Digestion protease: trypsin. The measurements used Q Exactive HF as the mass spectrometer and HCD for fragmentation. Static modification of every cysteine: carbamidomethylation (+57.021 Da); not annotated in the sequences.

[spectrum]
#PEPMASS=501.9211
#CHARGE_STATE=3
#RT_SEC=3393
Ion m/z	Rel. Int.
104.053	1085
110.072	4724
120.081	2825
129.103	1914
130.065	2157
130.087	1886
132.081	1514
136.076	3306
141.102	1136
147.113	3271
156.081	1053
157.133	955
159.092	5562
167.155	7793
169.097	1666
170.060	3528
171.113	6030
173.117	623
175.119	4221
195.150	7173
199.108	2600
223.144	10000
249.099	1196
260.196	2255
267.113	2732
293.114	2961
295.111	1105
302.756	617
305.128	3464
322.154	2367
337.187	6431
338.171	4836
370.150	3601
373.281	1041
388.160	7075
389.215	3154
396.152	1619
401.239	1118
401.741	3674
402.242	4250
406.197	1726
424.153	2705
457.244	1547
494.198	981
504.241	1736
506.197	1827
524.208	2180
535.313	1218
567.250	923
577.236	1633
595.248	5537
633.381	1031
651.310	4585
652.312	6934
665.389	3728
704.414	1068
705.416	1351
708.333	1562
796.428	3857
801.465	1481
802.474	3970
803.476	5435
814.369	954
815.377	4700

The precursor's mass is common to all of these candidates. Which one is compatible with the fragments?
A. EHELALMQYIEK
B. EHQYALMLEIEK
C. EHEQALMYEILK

C (EHEQALMYEILK). b and y ions that find a matching peak: 4 for A, 2 for B and 10 for C.

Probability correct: 99%
Explained peaks: 104.053 is M immonium, 110.072 is H immonium, 129.103 is y1-18, 130.087 is y1-17, 136.076 is Y immonium, 147.113 is y1, 249.099 is b2-18, 260.196 is y2, 267.113 is b2, 373.281 is y3, 396.152 is b3, 406.197 is internal YEI, 424.153 is internal MYE, 506.197 is b4-18, 524.208 is b4, 567.250 is a5, 577.236 is b5-18, 595.248 is b5, 665.389 is y5, 708.333 is b6, 796.428 is y6